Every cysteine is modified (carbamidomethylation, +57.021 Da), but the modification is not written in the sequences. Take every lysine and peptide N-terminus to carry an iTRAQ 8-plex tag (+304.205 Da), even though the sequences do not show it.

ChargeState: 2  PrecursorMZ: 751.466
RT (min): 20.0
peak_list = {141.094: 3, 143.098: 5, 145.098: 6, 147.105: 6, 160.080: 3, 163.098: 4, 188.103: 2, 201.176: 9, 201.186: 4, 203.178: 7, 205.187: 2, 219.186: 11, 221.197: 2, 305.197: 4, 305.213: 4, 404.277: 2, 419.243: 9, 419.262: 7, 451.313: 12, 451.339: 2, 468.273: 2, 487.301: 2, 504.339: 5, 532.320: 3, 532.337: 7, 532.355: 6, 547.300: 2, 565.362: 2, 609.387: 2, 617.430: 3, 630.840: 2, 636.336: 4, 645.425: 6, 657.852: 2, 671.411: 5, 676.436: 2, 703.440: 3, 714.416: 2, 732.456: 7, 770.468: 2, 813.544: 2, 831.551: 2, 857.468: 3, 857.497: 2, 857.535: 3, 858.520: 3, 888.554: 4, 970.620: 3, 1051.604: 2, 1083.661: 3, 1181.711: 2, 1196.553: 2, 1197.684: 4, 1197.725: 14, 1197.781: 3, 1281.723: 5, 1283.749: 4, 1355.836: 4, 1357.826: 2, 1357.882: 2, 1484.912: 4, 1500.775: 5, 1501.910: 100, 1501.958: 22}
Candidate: NLLSVGYK 0.99
PTMs: only the fixed ones | Elemental formula: C55[13C]14H116N16[15N]2O18 | Share of listed intensity explained: 46% | Bonds covered: 7 of 7 | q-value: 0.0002 | Order not fixed by the main ion series: none
Matched peaks:
m/z 1501.91: prec
m/z 451.31: y1
m/z 419.26: b1
m/z 732.46: b4
m/z 532.34: b2
m/z 645.43: b3
m/z 504.34: a2
m/z 671.41: y3
m/z 888.55: b6
m/z 305.21: whole tag
m/z 617.43: a3
m/z 1083.66: y7
m/z 770.47: y4
m/z 857.50: y5
m/z 1051.60: b7

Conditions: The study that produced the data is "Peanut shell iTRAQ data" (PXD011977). The material is from Arachis hypogaea. Digestion was done with trypsin. The instrument was TripleTOF 5600.